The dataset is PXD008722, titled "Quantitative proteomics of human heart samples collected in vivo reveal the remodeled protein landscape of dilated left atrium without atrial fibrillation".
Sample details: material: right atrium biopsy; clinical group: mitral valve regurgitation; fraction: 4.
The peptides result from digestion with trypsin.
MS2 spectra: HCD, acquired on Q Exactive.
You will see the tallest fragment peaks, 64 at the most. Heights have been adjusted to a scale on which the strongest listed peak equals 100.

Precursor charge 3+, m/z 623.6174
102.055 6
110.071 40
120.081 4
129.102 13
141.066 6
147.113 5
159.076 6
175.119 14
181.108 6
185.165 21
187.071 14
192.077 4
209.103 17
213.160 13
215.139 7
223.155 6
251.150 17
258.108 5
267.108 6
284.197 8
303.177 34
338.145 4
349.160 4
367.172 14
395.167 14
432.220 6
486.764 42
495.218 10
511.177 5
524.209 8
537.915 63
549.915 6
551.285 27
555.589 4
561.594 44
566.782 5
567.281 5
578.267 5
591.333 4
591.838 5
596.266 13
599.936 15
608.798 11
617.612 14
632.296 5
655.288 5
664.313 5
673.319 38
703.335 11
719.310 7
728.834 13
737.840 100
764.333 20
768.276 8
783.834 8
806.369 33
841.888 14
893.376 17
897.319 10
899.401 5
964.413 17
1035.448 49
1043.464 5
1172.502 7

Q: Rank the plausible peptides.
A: ADAHEEDELRAAEEQR
Reliability: very strong, 99%

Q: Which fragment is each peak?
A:
102.055  Imm-E
110.071  Imm-H
159.076  a(2)
175.119  y(1)
181.108  internal AH-CO
187.071  b(2)
209.103  internal AH
258.108  b(3)
267.108  internal HE
303.177  y(2)
338.145  internal AHE
367.172  a(4)
395.167  b(4)
432.220  y(3)
486.764  y(8)^2
511.177  internal HEED
524.209  b(5)
537.915  y(13)^3
551.285  y(9)^2
561.594  y(14)^3
599.936  y(15)^3
608.798  y(10)^2
617.612  precursor-H2O^3
632.296  y(5)
664.313  y(11)-H2O^2
673.319  y(11)^2
703.335  y(6)
719.310  b(13)^2
728.834  y(12)-H2O^2
737.840  y(12)^2
768.276  b(7)
783.834  b(14)^2
806.369  y(13)^2
841.888  y(14)^2
897.319  b(8)
899.401  y(15)^2